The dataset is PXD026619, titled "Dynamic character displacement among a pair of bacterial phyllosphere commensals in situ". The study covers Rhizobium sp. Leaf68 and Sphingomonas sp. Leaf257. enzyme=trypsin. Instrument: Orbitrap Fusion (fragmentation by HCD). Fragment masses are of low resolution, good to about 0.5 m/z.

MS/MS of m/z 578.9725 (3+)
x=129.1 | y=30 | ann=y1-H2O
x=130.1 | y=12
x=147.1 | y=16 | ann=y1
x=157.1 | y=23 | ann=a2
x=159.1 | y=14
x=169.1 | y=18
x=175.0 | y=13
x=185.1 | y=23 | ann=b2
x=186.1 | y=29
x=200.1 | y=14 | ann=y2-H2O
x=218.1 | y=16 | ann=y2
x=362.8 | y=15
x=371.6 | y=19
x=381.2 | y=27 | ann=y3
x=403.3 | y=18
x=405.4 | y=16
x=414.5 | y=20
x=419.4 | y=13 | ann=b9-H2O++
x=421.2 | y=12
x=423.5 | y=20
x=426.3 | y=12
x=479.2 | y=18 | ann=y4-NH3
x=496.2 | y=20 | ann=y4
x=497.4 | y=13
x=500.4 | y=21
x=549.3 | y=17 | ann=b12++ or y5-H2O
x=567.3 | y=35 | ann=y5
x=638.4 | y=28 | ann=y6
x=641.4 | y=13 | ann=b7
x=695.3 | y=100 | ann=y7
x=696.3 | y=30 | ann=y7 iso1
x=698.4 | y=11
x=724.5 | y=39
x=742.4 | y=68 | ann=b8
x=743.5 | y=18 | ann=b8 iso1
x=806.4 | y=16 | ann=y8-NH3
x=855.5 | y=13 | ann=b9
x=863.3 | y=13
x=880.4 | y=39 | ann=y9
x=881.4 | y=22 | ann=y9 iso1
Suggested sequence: IAAKGAETLGQGAADYAK
Confidence: 99%
PTMs: none | Formula: C75H123N21O26 | Backbone bonds with an ion: 11 of 17 | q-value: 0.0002